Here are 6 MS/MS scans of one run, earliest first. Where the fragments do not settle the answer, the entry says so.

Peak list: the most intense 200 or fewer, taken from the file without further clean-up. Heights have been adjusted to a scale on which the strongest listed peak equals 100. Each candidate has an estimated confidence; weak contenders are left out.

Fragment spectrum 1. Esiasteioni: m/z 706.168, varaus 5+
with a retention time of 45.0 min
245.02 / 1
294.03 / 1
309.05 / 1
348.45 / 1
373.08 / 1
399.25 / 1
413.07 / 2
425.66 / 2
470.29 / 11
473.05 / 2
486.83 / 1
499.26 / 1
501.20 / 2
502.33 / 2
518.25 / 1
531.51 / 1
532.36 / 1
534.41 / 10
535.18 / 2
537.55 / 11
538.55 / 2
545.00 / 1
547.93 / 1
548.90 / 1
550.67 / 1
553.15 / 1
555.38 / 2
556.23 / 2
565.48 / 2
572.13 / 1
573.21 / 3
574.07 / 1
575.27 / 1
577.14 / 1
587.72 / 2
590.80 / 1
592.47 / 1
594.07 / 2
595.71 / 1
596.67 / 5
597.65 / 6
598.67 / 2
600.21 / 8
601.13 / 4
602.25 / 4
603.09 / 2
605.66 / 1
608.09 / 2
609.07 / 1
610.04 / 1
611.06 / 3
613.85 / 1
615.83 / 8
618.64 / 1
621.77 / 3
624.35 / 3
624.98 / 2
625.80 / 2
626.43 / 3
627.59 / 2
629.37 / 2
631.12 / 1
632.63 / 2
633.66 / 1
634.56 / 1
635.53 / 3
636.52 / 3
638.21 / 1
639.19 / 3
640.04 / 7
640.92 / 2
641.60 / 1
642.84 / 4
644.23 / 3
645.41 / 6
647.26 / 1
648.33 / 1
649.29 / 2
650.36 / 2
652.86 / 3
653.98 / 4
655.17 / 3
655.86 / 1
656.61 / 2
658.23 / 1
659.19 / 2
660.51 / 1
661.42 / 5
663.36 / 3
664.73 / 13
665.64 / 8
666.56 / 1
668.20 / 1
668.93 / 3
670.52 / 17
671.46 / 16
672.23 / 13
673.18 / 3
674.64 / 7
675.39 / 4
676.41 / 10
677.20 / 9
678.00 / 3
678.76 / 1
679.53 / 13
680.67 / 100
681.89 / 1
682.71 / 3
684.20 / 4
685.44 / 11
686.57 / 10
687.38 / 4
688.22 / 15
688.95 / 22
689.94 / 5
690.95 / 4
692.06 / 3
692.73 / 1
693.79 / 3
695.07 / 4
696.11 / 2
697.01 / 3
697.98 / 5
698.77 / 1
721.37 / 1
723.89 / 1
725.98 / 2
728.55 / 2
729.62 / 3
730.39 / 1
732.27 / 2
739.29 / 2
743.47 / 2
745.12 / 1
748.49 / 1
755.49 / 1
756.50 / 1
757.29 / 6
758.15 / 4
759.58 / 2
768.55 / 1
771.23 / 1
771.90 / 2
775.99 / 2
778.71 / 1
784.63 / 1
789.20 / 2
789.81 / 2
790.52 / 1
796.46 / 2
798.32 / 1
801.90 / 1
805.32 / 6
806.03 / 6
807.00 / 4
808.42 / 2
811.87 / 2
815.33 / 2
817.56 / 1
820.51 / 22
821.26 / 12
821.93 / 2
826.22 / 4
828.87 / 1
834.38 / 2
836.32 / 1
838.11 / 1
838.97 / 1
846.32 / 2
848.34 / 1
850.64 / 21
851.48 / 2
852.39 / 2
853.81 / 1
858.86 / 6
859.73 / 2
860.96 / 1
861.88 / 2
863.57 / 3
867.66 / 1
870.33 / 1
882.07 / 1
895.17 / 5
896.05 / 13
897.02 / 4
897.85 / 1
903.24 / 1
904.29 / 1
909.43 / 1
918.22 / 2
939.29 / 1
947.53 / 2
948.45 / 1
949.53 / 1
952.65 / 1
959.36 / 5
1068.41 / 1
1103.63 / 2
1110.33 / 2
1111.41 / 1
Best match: unassigned
Neutral mass: 3525.804 Da

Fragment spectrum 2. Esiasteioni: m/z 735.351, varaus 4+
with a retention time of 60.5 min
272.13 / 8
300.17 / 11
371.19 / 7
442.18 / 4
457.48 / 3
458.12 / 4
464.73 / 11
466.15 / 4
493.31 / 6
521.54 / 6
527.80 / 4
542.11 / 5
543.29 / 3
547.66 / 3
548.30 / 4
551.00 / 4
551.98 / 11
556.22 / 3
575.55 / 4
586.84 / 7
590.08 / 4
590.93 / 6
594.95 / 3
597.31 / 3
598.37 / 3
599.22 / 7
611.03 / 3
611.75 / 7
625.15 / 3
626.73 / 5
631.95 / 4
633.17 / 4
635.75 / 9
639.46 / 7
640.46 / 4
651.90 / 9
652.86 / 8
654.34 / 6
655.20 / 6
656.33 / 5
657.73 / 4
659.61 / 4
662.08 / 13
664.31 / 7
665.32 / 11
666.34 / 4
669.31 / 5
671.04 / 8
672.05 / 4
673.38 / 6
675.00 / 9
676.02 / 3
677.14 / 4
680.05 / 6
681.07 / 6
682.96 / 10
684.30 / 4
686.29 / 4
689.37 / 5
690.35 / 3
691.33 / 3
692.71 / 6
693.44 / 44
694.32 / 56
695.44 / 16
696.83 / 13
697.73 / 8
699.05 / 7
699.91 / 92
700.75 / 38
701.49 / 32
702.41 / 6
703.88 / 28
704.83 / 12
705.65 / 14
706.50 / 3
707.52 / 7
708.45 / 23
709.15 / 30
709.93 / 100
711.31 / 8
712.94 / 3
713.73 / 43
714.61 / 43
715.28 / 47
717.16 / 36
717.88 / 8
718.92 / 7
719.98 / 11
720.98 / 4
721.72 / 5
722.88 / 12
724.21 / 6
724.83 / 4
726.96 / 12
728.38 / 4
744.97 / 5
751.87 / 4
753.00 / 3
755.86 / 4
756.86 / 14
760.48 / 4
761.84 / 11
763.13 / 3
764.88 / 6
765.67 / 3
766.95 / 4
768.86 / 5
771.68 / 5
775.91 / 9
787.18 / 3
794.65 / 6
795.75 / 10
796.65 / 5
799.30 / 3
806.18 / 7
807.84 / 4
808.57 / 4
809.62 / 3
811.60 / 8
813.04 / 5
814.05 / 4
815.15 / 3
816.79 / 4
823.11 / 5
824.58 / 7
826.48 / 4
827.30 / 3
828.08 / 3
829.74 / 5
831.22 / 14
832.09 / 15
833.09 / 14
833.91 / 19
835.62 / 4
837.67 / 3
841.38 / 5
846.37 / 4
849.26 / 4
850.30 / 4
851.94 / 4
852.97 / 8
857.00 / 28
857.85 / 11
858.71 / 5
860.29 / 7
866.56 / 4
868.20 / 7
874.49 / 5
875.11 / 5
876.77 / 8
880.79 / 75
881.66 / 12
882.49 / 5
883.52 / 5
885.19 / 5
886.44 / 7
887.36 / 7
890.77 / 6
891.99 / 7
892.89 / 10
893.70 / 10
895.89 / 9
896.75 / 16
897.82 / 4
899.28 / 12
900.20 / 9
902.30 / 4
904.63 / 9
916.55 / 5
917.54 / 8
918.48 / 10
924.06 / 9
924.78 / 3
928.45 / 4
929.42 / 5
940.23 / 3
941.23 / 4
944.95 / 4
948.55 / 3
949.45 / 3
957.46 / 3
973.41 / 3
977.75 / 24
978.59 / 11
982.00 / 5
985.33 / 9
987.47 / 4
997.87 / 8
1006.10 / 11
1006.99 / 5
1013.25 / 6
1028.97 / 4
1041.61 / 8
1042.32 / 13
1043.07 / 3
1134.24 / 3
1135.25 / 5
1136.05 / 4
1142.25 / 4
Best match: (+57.02)-IEAANDGEGAYEAELAVHLPPGAHYMR, probability 0.25; IE(+57.02)AANDGEGAYEAELAVHLPPGAHYMR, probability 0.20
Localization is not certain.
Neutral mass: 2937.375 Da
Peaks accounted for (top candidate): a2+ = 272.13; b2+ = 300.17; b3+ = 371.19; b4+ = 442.18; b13++ or y12++ = 675.00; b7+ = 728.38; y21+++ = 756.86; b17++ or y25+++ = 880.79; y16++ = 895.89; y8+ = 928.45; y17++ = 977.75; b10+ = 985.33; b19++ = 1006.10; y9+ or y19++ = 1041.61

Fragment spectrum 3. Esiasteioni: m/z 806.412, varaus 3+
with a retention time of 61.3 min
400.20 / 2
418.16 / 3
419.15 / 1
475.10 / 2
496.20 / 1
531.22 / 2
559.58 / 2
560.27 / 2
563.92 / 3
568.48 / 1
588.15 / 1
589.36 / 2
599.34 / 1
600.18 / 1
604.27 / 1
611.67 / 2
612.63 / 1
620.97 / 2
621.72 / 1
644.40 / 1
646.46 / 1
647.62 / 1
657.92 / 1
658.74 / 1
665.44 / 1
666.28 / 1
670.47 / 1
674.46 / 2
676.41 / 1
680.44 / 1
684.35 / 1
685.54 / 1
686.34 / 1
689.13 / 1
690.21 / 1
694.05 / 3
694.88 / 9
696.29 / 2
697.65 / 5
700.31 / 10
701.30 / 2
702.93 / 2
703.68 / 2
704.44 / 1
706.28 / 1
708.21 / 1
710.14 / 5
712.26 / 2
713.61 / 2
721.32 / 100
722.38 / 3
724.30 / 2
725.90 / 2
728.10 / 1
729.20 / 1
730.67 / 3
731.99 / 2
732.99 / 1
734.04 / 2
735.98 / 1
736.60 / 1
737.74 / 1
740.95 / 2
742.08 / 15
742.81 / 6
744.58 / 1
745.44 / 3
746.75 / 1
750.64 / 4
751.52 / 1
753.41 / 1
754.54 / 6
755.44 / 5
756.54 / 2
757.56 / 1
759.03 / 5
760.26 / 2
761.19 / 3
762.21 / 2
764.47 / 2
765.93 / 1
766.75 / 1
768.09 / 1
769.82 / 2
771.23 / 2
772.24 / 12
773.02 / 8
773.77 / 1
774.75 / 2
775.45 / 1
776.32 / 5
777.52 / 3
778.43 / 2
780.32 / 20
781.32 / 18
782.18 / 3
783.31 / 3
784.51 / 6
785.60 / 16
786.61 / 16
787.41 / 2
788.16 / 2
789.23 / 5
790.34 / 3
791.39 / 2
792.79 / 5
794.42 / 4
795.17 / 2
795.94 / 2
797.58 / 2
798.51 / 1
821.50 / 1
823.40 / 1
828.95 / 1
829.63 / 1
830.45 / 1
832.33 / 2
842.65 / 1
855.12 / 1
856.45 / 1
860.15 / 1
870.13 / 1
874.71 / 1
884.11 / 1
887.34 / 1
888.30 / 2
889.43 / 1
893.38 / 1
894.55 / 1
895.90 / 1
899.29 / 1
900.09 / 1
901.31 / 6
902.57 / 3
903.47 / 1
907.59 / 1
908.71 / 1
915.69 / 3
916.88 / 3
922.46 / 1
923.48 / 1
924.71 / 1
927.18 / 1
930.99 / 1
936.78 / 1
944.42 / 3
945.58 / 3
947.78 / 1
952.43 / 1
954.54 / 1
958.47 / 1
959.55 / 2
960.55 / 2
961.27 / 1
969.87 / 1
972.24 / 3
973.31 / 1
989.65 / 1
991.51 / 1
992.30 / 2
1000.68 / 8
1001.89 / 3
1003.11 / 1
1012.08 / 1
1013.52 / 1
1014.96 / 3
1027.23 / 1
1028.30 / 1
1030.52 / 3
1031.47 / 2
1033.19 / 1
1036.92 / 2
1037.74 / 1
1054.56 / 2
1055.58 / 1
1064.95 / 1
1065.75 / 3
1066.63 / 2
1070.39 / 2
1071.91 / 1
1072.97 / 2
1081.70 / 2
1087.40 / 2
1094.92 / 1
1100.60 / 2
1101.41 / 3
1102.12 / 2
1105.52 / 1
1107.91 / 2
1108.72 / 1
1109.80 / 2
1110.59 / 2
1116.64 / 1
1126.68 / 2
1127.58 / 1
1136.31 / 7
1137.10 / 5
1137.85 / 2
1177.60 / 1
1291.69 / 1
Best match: (+57.02)-AKPKEADESLNFEEQILEAAK, probability 0.50; AKPKE(+57.02)ADESLNFEEQILEAAK, probability 0.05; AKPKEAD(+57.02)ESLNFEEQILEAAK, probability 0.05
Localization is not certain.
Neutral mass: 2416.214 Da
Peaks accounted for (top candidate): y4+ = 418.16; y4+ 13C = 419.15; y5+ = 531.22; y19+++ = 721.32; y7+ = 772.24; b7-NH3+ = 780.32; b17++ = 1000.68; y9+ = 1030.52

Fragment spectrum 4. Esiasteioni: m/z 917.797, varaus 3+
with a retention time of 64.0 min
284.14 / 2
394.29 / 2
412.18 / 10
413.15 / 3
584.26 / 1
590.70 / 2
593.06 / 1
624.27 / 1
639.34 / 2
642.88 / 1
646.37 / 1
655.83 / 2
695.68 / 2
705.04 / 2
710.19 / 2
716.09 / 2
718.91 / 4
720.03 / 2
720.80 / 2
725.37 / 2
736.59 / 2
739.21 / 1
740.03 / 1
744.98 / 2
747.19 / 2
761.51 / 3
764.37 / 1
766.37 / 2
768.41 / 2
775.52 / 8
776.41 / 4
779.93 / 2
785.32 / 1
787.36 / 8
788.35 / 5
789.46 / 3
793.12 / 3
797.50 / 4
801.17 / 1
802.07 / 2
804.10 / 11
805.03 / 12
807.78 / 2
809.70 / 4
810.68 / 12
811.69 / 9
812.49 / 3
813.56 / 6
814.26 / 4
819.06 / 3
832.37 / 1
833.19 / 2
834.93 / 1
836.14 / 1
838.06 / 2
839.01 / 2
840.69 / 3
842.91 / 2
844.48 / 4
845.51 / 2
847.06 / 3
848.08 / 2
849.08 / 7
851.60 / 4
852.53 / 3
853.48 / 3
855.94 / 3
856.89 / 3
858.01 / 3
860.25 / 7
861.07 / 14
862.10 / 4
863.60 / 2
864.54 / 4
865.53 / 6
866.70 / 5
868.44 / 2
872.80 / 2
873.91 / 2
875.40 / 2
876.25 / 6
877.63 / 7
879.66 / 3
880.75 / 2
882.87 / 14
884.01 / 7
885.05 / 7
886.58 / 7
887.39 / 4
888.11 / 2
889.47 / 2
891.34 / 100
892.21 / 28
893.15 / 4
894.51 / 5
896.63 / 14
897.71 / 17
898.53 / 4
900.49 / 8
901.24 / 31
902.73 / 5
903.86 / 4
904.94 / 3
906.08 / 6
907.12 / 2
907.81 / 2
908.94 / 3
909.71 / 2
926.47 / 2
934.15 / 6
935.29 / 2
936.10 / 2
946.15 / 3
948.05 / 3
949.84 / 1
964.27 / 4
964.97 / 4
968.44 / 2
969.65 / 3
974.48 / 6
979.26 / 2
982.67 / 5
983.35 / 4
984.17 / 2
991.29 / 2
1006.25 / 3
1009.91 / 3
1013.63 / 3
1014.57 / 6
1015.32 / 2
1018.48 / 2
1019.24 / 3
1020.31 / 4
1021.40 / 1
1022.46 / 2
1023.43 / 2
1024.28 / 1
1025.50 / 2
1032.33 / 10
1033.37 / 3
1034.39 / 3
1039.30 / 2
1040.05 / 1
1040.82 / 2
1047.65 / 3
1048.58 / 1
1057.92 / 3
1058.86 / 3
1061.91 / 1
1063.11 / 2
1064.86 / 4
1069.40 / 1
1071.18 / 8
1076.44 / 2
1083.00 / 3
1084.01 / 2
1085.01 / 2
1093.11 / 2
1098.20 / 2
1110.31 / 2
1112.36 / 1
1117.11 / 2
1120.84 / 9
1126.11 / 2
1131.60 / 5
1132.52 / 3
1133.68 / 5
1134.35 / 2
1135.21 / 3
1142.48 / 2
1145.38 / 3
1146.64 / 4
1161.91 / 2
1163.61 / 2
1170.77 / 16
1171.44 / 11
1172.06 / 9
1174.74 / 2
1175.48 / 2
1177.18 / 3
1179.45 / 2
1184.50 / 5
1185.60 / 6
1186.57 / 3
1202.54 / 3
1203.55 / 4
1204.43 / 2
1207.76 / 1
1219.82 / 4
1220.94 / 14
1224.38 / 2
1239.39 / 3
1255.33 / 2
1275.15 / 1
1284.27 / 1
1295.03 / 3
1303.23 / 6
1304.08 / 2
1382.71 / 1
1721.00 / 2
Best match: ALEATTEH(+57.02)IRQELAVFC(+57.02)SPEPPAK, probability 0.35; ALEATTEHIRQE(+57.02)LAVFC(+57.02)SPEPPAK, probability 0.25; ALEATTE(+57.02)HIRQELAVFC(+57.02)SPEPPAK, probability 0.10
Localization is not certain.
Neutral mass: 2750.369 Da
Peaks accounted for (top candidate): y4+ = 412.18; y4+ 13C = 413.15; y7+ = 725.37; b13++ = 775.52; y14++ = 787.36; b14++ = 810.68; y9+ = 1032.33; y9+ 13C = 1033.37; y10+ = 1131.60; y10+ 13C = 1132.52; b20++ = 1170.77; y11+ = 1202.54

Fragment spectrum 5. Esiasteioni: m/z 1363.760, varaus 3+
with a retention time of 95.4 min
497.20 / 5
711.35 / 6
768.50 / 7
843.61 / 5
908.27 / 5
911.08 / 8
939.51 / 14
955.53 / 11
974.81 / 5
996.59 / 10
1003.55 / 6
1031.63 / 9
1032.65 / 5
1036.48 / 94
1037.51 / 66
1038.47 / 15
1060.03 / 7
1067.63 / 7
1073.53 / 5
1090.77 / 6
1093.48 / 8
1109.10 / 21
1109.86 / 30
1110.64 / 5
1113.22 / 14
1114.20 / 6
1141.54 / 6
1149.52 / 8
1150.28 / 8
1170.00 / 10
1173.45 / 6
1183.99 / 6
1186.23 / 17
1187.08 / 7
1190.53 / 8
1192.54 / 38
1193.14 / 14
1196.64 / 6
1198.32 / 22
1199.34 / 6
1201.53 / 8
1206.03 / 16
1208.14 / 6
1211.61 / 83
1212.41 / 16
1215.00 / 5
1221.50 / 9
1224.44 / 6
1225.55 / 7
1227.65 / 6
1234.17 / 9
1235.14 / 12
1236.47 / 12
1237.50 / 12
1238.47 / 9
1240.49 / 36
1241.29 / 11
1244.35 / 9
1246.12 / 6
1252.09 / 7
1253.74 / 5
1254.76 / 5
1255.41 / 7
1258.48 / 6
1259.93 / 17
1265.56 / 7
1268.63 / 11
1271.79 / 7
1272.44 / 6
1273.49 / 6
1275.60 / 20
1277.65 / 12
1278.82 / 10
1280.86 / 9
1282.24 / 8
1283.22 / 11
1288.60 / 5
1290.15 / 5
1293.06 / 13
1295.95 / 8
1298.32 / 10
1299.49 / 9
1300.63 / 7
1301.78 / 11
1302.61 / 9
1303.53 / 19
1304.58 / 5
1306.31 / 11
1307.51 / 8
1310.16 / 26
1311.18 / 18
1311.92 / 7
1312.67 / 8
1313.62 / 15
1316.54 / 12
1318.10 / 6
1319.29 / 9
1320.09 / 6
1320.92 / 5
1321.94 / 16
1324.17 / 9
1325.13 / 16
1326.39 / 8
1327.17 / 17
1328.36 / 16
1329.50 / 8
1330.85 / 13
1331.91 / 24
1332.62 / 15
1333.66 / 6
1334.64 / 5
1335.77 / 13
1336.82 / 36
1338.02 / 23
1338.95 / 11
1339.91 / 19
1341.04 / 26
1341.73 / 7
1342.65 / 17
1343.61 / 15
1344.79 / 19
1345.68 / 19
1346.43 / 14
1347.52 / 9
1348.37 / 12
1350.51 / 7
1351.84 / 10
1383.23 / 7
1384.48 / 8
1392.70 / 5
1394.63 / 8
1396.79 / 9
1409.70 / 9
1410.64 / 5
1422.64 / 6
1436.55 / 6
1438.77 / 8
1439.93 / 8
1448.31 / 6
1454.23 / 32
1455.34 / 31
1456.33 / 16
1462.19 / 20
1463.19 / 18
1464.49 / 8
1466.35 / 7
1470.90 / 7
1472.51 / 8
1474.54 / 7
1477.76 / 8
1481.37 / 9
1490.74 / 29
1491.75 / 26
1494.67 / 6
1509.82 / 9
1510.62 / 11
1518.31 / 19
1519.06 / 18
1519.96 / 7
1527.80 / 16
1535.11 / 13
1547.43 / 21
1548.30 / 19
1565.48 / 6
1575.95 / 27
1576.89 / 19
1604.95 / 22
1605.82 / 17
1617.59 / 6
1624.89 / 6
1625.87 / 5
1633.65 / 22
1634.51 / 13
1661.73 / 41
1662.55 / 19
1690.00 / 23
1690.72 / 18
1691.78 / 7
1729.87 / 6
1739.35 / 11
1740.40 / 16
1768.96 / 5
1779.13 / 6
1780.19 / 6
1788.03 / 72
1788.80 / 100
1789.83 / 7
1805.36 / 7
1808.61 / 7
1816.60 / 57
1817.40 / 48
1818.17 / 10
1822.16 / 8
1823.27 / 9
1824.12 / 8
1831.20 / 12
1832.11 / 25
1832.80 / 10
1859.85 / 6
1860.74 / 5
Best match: (+57.02)-LGSLSPGVLDGLSQLQELYLQNNDLKSLPPGLLLPTTK, probability 0.35
Neutral mass: 4088.258 Da
Peaks accounted for: y9+ = 939.51; b10+ = 996.59; y19++ = 1031.63; y10+ = 1036.48; y10+ 13C = 1037.51; y20++ = 1113.22; y21++ = 1170.00; y33+++ or b22++ = 1192.54; y22++ = 1234.17; b23-H2O++ = 1240.49; b13+ = 1253.74; b13+ 13C = 1254.76; b27++ = 1470.90; y14+ or b15-NH3+ = 1477.76; b15+ = 1494.67; y28++ = 1547.43; b29++ or y15-NH3+ = 1575.95; y29++ or b16-H2O+ = 1604.95; y30++ = 1661.73; y16-NH3+ = 1690.00; y33++ = 1788.03

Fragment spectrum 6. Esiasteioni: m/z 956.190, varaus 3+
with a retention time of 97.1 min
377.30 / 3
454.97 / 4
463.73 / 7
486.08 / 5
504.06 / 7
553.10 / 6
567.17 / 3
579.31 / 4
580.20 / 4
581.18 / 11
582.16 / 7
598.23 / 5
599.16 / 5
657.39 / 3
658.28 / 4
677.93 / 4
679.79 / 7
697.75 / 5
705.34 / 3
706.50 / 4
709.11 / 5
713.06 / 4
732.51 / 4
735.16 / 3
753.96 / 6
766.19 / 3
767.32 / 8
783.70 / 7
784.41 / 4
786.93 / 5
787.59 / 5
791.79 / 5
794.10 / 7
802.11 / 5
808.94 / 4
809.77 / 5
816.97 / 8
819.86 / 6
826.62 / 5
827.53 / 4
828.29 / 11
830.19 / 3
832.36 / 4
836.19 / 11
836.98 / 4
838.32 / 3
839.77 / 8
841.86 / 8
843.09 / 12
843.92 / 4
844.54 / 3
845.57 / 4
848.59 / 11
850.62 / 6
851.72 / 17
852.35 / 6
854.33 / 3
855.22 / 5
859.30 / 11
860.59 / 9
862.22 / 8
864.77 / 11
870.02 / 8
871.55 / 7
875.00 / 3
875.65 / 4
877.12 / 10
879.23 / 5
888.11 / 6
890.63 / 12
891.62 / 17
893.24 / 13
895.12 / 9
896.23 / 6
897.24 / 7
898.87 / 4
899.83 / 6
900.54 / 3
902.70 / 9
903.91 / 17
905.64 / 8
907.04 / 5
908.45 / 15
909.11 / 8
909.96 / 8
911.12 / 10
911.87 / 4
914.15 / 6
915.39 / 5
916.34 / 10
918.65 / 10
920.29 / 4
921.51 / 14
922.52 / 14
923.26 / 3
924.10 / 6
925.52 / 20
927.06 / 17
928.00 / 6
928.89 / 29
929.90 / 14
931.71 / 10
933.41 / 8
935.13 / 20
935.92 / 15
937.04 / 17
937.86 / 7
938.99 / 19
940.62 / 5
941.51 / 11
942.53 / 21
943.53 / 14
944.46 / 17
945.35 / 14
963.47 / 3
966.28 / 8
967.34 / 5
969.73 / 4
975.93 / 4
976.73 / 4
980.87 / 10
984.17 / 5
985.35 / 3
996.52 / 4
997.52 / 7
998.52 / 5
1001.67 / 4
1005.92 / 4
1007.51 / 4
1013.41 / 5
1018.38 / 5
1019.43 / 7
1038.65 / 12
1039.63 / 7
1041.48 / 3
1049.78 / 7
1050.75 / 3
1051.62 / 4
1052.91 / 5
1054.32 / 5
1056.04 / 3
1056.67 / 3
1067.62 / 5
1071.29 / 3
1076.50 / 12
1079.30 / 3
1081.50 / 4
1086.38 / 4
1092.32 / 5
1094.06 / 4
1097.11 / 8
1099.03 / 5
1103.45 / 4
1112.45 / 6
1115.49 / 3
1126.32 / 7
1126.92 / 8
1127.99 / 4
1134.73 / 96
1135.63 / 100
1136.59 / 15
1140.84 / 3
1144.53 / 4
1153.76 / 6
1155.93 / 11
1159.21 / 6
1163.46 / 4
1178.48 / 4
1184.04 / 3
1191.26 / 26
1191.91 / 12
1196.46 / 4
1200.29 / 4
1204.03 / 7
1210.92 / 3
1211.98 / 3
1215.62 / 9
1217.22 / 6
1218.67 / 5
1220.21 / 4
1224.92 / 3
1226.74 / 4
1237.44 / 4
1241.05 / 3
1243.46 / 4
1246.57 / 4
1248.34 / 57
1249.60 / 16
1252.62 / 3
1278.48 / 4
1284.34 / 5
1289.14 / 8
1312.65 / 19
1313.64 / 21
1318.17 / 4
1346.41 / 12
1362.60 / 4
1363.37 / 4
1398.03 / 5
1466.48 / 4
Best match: AAVENLPTFLVELSRVLANPGNSQVAR with an M+1 precursor, probability 0.99
Neutral mass: 2865.548 Da (M+1 peak)
Residues whose order the peaks leave open: A1-V3, P7-L10, V11-L17, P20-A26
Peaks accounted for: y8+ = 828.29; b9-H2O+ or y9-NH3+ = 925.52; b17++ = 927.06; y9+ = 942.53; b10-H2O+ = 1038.65; b10+ = 1056.67; y21++ = 1134.73; y22++ = 1191.26; y23++ = 1248.34; y24++ = 1312.65; b26++ = 1346.41

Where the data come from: Digest: trypsin. Fragmentation | CID. MS2 resolution: low (0.5 m/z tolerance).